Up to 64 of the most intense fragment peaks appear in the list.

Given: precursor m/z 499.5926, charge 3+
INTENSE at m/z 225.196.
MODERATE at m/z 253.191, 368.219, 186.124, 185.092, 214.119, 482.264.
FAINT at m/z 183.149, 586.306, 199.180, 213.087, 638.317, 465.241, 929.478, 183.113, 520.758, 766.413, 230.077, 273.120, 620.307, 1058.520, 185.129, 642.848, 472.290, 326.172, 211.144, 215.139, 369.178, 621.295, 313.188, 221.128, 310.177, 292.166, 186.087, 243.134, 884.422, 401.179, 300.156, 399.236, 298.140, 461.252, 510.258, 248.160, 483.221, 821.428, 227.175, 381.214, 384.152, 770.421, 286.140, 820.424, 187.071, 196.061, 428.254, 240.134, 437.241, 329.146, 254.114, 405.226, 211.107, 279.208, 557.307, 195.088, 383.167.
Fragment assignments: 310.177 [y2], 381.214 [y3], 510.258 [y4], 638.317 [y5], 766.413 [y6], 929.478 [y7], 465.241 [y7(2+)], 1058.520 [y8], 586.306 [y9(2+)], 642.848 [y10(2+)], 461.252 [y11(3+)], 213.087 [b2], 326.172 [b3], 292.166 [y2-H2O], 620.307 [y5-H2O], 621.295 [y5-NH3], 520.758 [y8-H2O(2+)], 185.092 [a2], 329.146 [QEA internal]
Matches:
1) DPLLEYKQEAYK | 99%
Modified residues: none | Share of listed intensity explained: 25% | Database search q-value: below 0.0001 | Neutral mass: 1495.756 Da

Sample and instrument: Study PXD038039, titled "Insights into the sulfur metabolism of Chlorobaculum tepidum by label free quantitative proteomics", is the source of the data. This one is from Chlorobaculum tepidum TLS. Sample details: material: whole cell lysate; time: 20 hours post incubation. Protein cleavage by trypsin. Fragmentation: HCD.